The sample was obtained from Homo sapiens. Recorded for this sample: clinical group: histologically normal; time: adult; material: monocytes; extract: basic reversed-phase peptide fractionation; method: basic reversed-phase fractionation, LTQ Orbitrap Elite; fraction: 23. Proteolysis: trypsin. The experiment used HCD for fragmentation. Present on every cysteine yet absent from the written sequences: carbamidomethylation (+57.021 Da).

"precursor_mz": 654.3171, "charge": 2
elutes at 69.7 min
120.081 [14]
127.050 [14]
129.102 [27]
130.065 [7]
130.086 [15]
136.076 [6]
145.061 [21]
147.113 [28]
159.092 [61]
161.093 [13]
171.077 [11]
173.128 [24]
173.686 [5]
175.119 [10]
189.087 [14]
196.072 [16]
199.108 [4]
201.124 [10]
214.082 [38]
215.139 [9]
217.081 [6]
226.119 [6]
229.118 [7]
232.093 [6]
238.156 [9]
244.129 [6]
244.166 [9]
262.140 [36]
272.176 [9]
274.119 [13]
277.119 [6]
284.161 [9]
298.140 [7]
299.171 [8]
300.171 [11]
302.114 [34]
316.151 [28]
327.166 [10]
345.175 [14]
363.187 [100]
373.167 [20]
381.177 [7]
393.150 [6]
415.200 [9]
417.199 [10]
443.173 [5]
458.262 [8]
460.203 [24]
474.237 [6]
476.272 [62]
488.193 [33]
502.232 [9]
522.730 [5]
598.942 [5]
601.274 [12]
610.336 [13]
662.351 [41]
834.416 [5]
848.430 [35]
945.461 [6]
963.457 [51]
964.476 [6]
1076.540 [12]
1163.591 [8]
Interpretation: [Carbamyl]-TSLDWWITDK
Confidence: 0.99
Competing matches: nothing close
PTMs: carbamylation on the N-terminus; Precursor error: +0.2 ppm; Explained intensity: 79%; Protein: Lysosome membrane protein 2 (SCARB2, Q14108); Location: 235-244; Organism: Homo sapiens; Neutral mass: 1306.620 Da; Order taken from the database: none
Identified fragments:
y1-H2O: 129.102
y1-NH3: 130.086
b1: 145.061
y1: 147.113
W immonium: 159.092
internal SL-CO: 173.128
internal TD-CO: 189.087
internal SL: 201.124
b2-H2O: 214.082
internal IT: 215.139
internal TD: 217.081
internal LD: 229.118
b2: 232.093
y2-H2O: 244.129
y2: 262.140
internal WI-CO: 272.176
internal DW-CO: 274.119
internal SLD-H2O: 298.140
internal WI: 300.171
internal DW: 302.114
internal SLD: 316.151
b3-H2O: 327.166
b3: 345.175
y3: 363.187
internal WW: 373.167
internal LDW: 415.200
y4-H2O: 458.262
b4: 460.203
y4: 476.272
internal DWW: 488.193
internal SLDW: 502.232
internal LDWW: 601.274
y5: 662.351
y6: 848.430
y7: 963.457
y8: 1076.540